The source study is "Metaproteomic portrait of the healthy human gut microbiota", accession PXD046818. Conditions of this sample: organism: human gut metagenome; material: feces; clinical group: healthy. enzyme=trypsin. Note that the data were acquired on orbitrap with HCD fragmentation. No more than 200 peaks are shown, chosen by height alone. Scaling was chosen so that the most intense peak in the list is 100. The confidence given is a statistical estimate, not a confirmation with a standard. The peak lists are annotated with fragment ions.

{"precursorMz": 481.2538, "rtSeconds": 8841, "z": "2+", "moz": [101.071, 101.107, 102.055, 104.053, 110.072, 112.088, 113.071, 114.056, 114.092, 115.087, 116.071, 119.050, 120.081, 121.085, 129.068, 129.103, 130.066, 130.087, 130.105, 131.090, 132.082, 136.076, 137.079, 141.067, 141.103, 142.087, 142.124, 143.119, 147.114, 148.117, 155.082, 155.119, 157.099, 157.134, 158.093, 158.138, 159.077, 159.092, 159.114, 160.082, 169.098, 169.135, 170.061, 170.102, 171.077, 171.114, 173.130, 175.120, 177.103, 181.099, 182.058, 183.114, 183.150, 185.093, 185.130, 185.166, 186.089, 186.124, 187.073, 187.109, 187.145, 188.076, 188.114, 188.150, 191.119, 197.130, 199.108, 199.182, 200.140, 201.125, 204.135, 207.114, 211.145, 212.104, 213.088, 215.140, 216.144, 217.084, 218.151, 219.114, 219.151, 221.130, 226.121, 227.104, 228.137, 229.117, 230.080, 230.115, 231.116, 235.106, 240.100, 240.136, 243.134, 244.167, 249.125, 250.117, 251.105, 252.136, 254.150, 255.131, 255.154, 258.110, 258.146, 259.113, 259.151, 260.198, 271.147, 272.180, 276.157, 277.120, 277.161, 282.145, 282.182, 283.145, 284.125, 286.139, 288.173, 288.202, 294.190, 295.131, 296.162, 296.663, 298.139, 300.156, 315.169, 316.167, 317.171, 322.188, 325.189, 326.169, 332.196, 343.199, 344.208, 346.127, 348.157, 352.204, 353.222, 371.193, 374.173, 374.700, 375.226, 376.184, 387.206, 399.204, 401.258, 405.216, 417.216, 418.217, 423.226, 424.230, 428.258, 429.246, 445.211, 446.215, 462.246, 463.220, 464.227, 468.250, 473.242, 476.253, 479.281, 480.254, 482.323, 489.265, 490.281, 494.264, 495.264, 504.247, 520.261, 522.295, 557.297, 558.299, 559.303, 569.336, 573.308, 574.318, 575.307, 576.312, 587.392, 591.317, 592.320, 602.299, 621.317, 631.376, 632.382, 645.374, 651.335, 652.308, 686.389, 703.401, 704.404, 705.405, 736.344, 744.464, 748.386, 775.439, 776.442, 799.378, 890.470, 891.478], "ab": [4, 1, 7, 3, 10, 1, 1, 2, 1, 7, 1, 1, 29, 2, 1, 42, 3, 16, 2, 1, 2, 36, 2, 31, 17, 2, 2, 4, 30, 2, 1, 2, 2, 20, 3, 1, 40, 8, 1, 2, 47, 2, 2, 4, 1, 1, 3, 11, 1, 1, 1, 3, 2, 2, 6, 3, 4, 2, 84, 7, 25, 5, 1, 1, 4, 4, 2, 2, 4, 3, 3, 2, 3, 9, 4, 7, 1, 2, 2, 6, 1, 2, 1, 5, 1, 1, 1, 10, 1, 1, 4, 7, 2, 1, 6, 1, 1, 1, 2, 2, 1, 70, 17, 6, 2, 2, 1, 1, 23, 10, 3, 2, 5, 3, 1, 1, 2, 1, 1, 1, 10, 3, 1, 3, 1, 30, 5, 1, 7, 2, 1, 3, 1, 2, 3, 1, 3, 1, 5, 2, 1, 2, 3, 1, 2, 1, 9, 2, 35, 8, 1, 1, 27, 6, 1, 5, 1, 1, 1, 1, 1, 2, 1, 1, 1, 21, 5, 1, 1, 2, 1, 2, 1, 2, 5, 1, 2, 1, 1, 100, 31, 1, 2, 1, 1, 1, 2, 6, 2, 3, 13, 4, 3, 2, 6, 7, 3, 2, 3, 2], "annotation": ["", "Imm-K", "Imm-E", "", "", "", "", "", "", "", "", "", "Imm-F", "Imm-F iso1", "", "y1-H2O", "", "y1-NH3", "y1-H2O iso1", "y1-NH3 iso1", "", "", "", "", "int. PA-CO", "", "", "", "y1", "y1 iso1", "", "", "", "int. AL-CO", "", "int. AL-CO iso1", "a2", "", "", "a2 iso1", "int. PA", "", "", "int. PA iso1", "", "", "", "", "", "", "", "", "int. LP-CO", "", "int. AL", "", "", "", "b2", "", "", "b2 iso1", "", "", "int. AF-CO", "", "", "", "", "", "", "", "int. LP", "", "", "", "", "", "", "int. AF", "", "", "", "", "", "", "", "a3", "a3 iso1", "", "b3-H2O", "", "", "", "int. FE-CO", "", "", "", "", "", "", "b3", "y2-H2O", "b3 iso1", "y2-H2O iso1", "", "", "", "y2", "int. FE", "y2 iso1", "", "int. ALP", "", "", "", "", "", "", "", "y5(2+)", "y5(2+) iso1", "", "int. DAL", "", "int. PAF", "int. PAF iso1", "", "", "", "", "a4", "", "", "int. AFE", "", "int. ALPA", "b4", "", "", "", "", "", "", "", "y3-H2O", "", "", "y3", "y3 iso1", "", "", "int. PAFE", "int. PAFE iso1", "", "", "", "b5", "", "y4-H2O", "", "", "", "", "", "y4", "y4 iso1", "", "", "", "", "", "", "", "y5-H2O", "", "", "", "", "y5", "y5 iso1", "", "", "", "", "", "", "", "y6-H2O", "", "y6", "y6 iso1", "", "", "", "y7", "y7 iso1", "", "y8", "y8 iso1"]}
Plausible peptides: {"ADALPAFEK": "99%"}
Modified residues: none
Observed mass: 960.493 Da